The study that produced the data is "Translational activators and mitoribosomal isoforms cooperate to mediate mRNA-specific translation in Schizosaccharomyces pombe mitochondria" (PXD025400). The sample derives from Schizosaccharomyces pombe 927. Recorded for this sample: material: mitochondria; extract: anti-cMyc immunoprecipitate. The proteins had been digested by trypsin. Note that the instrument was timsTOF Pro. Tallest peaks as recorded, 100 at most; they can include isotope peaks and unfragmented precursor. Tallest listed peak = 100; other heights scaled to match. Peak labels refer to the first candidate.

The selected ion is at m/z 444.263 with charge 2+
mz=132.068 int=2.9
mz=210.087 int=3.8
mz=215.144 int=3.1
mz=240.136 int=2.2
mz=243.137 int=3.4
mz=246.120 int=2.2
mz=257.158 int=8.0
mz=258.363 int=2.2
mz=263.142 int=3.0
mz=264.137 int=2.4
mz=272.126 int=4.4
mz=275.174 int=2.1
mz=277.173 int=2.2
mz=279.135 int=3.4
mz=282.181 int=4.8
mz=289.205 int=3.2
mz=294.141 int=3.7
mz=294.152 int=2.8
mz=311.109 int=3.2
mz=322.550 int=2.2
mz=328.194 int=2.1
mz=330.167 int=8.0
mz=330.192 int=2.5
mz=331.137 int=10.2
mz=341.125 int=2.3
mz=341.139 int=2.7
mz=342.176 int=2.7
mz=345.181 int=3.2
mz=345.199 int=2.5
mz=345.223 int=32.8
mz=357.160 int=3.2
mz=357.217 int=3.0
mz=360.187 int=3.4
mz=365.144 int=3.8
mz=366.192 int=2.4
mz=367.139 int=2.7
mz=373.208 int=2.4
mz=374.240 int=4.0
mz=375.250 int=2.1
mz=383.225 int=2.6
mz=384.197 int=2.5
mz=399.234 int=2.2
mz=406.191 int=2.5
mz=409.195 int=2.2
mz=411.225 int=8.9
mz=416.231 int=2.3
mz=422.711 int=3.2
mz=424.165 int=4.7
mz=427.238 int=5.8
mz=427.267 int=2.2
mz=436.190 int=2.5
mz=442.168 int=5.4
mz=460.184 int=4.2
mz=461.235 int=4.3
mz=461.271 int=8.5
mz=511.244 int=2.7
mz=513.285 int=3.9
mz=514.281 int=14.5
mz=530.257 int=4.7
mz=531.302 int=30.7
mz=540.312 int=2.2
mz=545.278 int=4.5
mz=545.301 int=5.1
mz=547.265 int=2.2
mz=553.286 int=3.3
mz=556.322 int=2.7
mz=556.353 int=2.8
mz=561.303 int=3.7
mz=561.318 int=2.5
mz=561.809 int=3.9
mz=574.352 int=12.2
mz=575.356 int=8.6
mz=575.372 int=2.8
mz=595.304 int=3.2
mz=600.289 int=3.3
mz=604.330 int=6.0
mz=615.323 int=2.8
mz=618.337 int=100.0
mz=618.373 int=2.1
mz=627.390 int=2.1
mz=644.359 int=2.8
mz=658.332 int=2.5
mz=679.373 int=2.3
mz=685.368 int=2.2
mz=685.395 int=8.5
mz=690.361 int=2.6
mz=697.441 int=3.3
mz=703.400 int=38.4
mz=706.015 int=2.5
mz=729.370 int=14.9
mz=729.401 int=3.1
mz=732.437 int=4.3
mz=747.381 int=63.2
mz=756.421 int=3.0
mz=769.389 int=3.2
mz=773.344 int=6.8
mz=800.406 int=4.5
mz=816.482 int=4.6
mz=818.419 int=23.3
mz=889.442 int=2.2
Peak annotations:
y2: 275.17
y3: 374.24
y4: 461.27
y5: 574.35
y6: 703.40
y7: 816.48
b5: 514.28
y3-NH3: 357.22
y5-H2O: 556.35
y6-H2O: 685.40
y5 isotope: 575.36
Best candidate: AIELSVQK
P(correct): 0.99
PTMs: none
Calculated mass: 886.5124 Da
Intensity explained: 16%
Bonds covered: 6 of 7
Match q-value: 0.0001
Protein: Septin homolog spn3 (spn3, P48008)
Protein positions: 316-323
Neutral mass: 886.511 Da
Order taken from the database: Q7-K8